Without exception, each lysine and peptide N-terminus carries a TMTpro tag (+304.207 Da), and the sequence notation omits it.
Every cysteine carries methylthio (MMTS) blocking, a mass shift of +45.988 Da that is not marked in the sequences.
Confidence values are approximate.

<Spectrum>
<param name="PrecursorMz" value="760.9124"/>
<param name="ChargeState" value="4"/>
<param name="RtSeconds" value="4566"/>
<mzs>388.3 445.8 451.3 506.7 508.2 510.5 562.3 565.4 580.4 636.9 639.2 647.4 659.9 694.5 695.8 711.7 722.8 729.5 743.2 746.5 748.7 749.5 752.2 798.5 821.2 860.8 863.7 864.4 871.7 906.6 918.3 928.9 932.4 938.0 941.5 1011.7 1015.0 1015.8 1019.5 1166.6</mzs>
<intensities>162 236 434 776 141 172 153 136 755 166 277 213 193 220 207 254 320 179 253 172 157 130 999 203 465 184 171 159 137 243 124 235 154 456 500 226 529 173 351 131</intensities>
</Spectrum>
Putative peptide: VQSTADIFGDEEGDLFKEK - 99%
Molecular formula: C117[13C]21H217N25[15N]6O44 | Calculated monoisotopic mass: 3039.6222 Da | Precursor error: -0.6 ppm | Backbone bonds with an ion: 10 of 18
Labelled peaks: 451.3 (y1), 506.7 (y3++), 510.5 (b7++), 580.4 (y2), 636.9 (y5++), 694.5 (y6++), 722.8 (y7++), 906.6 (b6), 932.4 (b15-H2O++), 938.0 (y11++), 941.5 (b15++), 1011.7 (y12++), 1015.0 (b16++), 1019.5 (b7), 1166.6 (b8)

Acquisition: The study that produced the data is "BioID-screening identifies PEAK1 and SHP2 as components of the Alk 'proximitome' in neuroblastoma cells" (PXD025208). Sample organism: Homo sapiens. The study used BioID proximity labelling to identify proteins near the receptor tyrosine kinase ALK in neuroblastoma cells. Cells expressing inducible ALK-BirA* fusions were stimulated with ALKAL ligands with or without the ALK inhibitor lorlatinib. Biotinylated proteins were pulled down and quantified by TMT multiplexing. Digest: trypsin. Run on Orbitrap Fusion Lumos, fragmented with CID. Fragment masses are of low resolution, good to about 0.5 m/z.